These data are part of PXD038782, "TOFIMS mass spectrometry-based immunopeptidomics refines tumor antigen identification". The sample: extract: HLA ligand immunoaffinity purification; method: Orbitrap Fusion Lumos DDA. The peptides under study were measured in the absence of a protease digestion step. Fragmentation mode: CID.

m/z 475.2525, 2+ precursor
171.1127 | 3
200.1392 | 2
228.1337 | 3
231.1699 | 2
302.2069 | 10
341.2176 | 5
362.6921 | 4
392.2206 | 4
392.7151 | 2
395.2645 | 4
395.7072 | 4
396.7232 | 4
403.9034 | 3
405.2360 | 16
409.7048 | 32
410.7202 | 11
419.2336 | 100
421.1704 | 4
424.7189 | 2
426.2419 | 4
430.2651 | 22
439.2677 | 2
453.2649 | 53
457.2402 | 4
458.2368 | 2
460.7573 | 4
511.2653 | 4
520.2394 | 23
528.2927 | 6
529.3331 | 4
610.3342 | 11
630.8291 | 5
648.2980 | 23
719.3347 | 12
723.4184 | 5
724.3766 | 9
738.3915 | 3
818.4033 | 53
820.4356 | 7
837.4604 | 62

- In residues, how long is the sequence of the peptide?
  The peptide has 9 residues.

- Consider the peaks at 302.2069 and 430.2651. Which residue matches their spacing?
  The gap equals 128.0582 and corresponds to glutamine (Q), which has a residue mass of 128.0586.

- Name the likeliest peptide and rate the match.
  AYADVQAVL (confidence 99%)

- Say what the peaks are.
  231.1699: y2, 302.2069: y3, 421.1704: b4, 430.2651: y4, 520.2394: b5, 529.3331: y5, 648.2980: b6, 719.3347: b7, 818.4033: b8

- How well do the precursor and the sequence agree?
  theoretical_mz=475.2531; error=-1.3 ppm.